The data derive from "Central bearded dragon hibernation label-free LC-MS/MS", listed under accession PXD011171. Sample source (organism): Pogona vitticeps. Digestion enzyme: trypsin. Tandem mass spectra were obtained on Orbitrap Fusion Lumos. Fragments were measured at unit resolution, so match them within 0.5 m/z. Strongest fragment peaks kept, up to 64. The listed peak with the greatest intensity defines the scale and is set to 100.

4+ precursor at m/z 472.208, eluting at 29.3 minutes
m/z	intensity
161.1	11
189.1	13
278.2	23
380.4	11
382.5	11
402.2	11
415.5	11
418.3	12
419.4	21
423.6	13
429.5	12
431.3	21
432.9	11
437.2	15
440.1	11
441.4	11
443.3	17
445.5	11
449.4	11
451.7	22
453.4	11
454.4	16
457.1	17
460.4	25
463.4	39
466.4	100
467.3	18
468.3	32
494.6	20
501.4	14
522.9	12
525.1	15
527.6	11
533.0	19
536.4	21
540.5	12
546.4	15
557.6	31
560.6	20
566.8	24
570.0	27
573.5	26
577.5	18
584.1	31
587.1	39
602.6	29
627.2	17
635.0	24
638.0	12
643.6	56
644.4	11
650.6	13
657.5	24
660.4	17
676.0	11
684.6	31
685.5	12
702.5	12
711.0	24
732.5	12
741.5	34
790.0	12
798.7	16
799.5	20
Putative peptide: STTDLDDHHSNRNDMK (secure)
PTMs: none; Chemical formula: C73H116N26O31S; Calculated monoisotopic mass: 1884.8021 Da; Bond coverage: 7 of 15; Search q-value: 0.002; Protein match: LIM domain only protein 7 isoform X1 (LMO7, A0A6J0SS07); Protein's organism: Pogona vitticeps; Neutral mass: 1884.803 Da
Annotated peaks:
278.2 → y2
501.4 → y8++
570.0 → y9++
627.2 → y10++
684.6 → y11++
741.5 → y12++
189.1 → b2
443.3 → b8++
161.1 → a2